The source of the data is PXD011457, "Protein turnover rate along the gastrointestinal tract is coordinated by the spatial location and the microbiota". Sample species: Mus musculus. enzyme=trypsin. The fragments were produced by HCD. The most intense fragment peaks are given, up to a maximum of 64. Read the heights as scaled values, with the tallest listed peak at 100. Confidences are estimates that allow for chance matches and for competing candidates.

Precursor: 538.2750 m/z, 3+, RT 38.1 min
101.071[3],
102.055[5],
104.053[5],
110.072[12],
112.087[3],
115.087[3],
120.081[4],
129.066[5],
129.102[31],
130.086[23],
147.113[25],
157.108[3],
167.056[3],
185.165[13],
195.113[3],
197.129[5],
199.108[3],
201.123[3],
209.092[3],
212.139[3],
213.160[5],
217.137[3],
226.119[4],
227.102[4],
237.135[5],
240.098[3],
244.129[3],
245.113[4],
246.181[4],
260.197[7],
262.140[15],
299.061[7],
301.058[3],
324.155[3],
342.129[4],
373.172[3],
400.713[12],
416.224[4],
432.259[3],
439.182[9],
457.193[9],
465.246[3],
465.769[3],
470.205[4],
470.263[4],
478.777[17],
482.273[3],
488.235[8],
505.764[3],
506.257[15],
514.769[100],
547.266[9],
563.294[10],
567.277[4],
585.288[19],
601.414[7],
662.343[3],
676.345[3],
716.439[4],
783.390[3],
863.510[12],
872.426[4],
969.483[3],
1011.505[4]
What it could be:
#1 RASTMPRLDPPEDK (prob. 0.99)
Formula: C67H113N21O23S; Calculated mass: 1611.8039 Da; Mass error: -0.4 ppm; Explained intensity: 66%; Bonds covered: 7 of 13; Protein match: Pre-mRNA-splicing factor RBM22 (Rbm22, Q8BHS3); Taxon: Mus musculus; Observed mass: 1611.803 Da
Peaks accounted for: 147.113 [y1 +K] | 262.140 [y2 +D] | 488.235 [y4 +PE] | 585.288 [y5 +P] | 416.224 [b4] | 547.266 [b5 +M] | 400.713 [b7²⁺ +PR] | 514.769 [b9²⁺ +LD] | 563.294 [b10²⁺ +P] | 676.345 [b12²⁺ +PE] | 129.102 [y1-H2O] | 130.086 [y1-NH3] | 244.129 [y2-H2O] | 245.113 [y2-NH3] | 373.172 [y3-H2O] | 567.277 [y5-H2O] | 783.390 [b7-NH3] | 1011.505 [b9-NH3] | 505.764 [b9-H2O²⁺] | 506.257 [b9-NH3²⁺] | 195.113 [PP internal] | 199.108 [PE-CO internal] | 209.092 [PE-H2O internal] | 227.102 [PE internal] | 324.155 [PPE internal] | 342.129 [PED internal] | 439.182 [DPPE internal] | 482.273 [PRLD internal] | 102.055 [Imm-E] | 104.053 [Imm-M] | 112.087 [Imm-R-NH3]